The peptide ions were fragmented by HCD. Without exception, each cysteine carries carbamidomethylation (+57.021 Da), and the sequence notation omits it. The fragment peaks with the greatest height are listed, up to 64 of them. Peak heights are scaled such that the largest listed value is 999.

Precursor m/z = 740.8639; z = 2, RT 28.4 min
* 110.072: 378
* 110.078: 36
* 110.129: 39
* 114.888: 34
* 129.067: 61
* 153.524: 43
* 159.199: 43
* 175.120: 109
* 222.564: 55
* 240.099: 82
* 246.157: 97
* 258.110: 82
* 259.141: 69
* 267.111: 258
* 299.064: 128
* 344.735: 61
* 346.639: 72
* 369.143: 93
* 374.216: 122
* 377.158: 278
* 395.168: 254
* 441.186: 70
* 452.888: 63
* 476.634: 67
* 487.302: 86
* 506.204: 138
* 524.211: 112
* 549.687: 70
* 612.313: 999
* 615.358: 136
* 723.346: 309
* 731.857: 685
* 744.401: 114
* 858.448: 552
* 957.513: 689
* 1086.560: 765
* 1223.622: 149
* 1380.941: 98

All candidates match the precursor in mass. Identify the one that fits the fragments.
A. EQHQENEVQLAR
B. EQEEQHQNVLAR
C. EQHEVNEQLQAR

C, that is, EQHEVNEQLQAR. Counting the matched b and y ions gives 8 for A, 5 for B and 14 for C.

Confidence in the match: near certain
Annotated peaks: 612.31 is y10^2+; 1086.56 is y9; 957.51 is y8; 731.86 is parent-18^2+; 858.45 is y7; 110.07 is Imm-H; 377.16 is b3-18; 267.11 is int(HE); 395.17 is b3; 1223.62 is y10; 506.20 is b4-18; 615.36 is y5; 374.22 is y3; 744.40 is y6; 524.21 is b4; 175.12 is y1; 246.16 is y2; 487.30 is y4; 240.10 is b2-18; 258.11 is b2